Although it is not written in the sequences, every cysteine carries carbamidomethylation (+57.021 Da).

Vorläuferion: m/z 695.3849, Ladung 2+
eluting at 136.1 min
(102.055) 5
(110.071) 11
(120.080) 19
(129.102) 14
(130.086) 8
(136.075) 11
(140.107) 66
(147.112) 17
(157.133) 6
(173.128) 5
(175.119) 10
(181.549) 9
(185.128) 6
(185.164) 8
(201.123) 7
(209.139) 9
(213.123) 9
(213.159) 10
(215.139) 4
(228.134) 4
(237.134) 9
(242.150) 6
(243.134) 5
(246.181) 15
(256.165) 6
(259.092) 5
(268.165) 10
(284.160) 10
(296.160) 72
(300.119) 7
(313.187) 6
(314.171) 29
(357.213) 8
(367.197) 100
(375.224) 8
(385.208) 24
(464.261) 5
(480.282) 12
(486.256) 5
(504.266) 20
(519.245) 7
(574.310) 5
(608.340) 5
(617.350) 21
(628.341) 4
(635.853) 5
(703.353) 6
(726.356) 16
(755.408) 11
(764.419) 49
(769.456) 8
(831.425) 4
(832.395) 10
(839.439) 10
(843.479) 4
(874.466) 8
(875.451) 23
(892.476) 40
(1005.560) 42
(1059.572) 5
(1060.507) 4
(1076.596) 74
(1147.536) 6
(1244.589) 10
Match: EK(prop)ALQFLEEVK
Probability correct: 0.90
PTMs: propionylation on K2 | Calculated monoisotopic mass: 1388.7551 Da | Bond coverage: 9 of 10 | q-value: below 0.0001 | Order taken from the database: E1-K2
Peak identities: y1 +K = 147.11; y2 +V = 246.18; y3 +E = 375.22; y4 +E = 504.27; y5 +L = 617.35; y6 +F = 764.42; y7 +Q = 892.48; y8 +L = 1005.56; y9 +A = 1076.60; b2 +EK(prop) = 314.17; b3 +A = 385.21; y1-H2O = 129.10; y1-NH3 = 130.09; y4-H2O = 486.26; y7-H2O = 874.47; y7-NH3 = 875.45; y9-NH3 = 1059.57; b2-H2O = 296.16; b3-H2O = 367.20; b4-H2O = 480.28; b5-H2O = 608.34; b6-H2O = 755.41; a1 = 102.06; a3 = 357.21; internal AL-CO = 157.13; internal AL = 185.13; internal LE-CO = 215.14; internal LQ = 242.15; internal LE = 243.13; internal K(prop)A = 256.17; internal EE = 259.09; internal ALQ = 313.19; internal FLEE = 519.25; imm. F = 120.08

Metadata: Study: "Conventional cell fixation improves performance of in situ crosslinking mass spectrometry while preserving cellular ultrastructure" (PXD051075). Species in the dataset: Escherichia coli and Homo sapiens. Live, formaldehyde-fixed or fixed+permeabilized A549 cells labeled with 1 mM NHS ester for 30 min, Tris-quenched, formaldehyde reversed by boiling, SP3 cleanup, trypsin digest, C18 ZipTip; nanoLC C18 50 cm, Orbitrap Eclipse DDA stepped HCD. Recorded for this sample: strain: A549; material: cells; treatment: no fixation; dose: 1 mM labeling reagent; time: 30 min labeling; medium: Ham's F-12K with 10% FBS. Protease: trypsin. For these measurements the instrument was Orbitrap Eclipse and fragmentation was done by HCD.